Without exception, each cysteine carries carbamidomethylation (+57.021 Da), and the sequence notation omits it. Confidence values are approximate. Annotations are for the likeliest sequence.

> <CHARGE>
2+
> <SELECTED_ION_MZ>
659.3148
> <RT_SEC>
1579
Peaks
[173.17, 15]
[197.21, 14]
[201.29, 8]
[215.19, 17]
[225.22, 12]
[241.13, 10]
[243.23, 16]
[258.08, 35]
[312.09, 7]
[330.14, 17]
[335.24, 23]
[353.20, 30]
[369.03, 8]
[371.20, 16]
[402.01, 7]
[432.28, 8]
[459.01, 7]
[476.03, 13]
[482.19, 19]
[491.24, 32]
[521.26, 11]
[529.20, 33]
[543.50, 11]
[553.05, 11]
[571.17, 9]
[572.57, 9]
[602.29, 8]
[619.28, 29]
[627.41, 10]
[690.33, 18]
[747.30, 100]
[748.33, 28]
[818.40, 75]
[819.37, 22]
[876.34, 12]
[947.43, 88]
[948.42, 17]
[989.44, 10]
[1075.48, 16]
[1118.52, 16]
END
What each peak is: 215.19 is a2; 225.22 is b2-H2O; 243.23 is b2; 335.24 is y2; 353.20 is b3-H2O; 371.20 is b3; 482.19 is b4-H2O; 491.24 is y4; 529.20 is y10-H2O(2+); 571.17 is b5; 602.29 is y5-NH3; 619.28 is y5; 690.33 is y6; 747.30 is y7; 748.33 is y7 13C; 818.40 is y8; 819.37 is y8 13C; 947.43 is y9; 948.42 is y9 13C; 1075.48 is y10
Proposed peptide: ELQEAGAQGVCR [confident, 99%]
Modified residues: only the fixed ones; Calculated monoisotopic mass: 1316.6143 Da; Mass error: +0.6 ppm; Cleavages seen: 8 of 11; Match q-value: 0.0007; Measured neutral mass: 1316.615 Da

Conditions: The sample comes from Danio rerio. The protease used was trypsin. The measurements used LTQ Orbitrap as the mass spectrometer and HCD for fragmentation. The fragment scans are low resolution (about ±0.5 m/z).